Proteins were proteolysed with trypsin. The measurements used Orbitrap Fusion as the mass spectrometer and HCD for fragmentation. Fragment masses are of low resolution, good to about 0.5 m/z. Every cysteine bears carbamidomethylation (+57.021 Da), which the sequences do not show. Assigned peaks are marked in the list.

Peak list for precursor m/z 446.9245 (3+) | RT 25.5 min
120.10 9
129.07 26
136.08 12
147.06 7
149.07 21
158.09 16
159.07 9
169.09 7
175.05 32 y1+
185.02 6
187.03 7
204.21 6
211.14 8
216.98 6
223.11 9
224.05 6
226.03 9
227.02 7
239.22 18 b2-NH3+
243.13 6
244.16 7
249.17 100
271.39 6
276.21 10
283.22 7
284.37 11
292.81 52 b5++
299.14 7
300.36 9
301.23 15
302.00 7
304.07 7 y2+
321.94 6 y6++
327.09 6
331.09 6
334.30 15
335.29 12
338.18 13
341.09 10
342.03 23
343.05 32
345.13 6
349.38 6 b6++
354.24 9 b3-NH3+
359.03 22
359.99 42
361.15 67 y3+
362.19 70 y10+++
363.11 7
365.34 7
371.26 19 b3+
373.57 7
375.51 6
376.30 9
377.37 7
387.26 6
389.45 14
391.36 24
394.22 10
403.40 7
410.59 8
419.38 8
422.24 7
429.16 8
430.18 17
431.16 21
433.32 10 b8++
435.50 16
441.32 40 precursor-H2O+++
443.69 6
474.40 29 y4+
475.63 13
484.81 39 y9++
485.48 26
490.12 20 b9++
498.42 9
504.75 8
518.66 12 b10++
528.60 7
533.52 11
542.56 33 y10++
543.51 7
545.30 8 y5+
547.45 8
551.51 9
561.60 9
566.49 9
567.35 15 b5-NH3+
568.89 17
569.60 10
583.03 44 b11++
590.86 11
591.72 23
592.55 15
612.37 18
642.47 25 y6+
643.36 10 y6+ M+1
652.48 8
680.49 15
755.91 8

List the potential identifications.
1. VRDGRLPALGER, firm

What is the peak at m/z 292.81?
The peak at m/z 292.81 is assigned to b5++, which represents the first 5 residues (VRDGR), charge 2+.

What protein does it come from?
Folate-binding protein YgfZ (KEC54_24085, A0AAX3WEW1), residues 115 to 126 (shared; other genes: 1).